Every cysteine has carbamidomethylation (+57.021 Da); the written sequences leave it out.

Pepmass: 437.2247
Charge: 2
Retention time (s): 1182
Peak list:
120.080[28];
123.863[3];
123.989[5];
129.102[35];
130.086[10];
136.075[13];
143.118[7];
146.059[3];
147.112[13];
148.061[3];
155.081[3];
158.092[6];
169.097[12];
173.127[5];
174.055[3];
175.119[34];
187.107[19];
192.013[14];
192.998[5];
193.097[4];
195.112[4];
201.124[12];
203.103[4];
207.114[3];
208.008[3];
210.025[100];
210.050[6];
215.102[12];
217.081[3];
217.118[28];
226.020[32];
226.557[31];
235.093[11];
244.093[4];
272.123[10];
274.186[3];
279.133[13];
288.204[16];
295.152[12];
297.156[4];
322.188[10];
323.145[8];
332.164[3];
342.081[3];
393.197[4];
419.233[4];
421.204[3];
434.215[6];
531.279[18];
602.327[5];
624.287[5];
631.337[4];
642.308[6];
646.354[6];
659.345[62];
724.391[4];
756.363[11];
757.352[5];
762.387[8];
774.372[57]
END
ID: VDGANELR
Assignment confidence: firm, 99%
Runners-up: none close
Molecular formula: C35H60N12O14; Monoisotopic mass: 872.4352 Da; Intensity explained: 35%; Backbone bonds with an ion: 6 of 7; Organism: Fervidobacterium changbaicum; Observed mass: 872.435 Da; Stretches of unproven order: N5-E6
Peaks accounted for: 158.092 y1-NH3, 175.119 y1, 187.107 a2, 215.102 b2, 244.093 DGA internal, 272.123 b3, 288.204 y2, 531.279 y4, 602.327 y5, 642.308 y6-NH3, 659.345 y6, 756.363 y7-H2O, 757.352 y7-NH3, 774.372 y7

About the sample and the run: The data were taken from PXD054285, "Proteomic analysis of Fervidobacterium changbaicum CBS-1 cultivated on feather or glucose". The sample material stems from Fervidobacterium changbaicum. Recorded for this sample: strain: CBS-1; genome: CP026721. Proteins were proteolysed with trypsin. The data come from Orbitrap Exploris 480.